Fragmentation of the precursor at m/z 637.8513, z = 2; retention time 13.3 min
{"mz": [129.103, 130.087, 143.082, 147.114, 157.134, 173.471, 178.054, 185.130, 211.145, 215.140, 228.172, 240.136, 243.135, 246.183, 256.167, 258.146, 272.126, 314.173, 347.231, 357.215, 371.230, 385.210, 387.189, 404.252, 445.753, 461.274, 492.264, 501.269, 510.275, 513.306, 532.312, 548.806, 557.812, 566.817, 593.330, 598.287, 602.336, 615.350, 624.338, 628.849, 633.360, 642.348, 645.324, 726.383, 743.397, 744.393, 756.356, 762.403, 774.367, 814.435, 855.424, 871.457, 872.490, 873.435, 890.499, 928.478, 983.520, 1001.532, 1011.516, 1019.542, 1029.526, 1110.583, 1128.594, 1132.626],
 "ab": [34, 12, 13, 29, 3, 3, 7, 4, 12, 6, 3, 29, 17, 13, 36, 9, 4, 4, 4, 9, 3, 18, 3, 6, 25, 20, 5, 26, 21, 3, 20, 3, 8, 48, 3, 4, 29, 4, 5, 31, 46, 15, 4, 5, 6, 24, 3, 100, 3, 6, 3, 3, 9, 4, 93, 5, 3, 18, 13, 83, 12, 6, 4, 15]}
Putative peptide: AAIEKETAGGTVK, probability 99%
PTMs: none | Formula: C54H95N15O20 | Theoretical neutral mass: 1273.6878 Da | Mass error: +0.2 ppm | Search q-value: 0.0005 | Measured neutral mass: 1273.688 Da
Assignments: 129.103 (y1-H2O) | 130.087 (y1-NH3) | 143.082 (b2) | 147.114 (y1) | 157.134 (AI-CO internal) | 185.130 (AI internal) | 215.140 (IE-CO internal) | 228.172 (a3) | 243.135 (IE internal) | 246.183 (y2) | 256.167 (b3) | 258.146 (y6-NH3++) | 314.173 (AIE internal) | 347.231 (y3) | 357.215 (a4) | 371.230 (IEK internal) | 385.210 (b4) | 387.189 (EKE internal) | 404.252 (y4) | 445.753 (y9++) | 461.274 (y5) | 501.269 (y10-H2O++) | 510.275 (y10++) | 513.306 (b5) | 532.312 (y6) | 557.812 (y11-H2O++) | 566.817 (y11++) | 593.330 (y12-H2O++) | 602.336 (y12++) | 615.350 (y7-H2O) | 624.338 (b6-H2O) | 628.849 (parent-H2O++) | 633.360 (y7) | 642.348 (b6) | 743.397 (b7) | 744.393 (y8-H2O) | 762.403 (y8) | 814.435 (b8) | 871.457 (b9) | 872.490 (y9-H2O) | 890.499 (y9) | 928.478 (b10) | 1001.532 (y10-H2O) | 1011.516 (b11-H2O) | 1019.542 (y10) | 1029.526 (b11) | 1110.583 (b12-H2O) | 1128.594 (b12) | 1132.626 (y11)

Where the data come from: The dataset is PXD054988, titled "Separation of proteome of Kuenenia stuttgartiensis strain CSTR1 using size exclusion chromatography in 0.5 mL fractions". The sample was prepared from Candidatus Kuenenia stuttgartensis. Sample conditions: run type: fraction series; strain: CSTR1; material: cell extract; extract: size exclusion fraction F17 (0.5 mL); fraction: F17. Proteins were cut into peptides with trypsin. Setup: Orbitrap Fusion, HCD.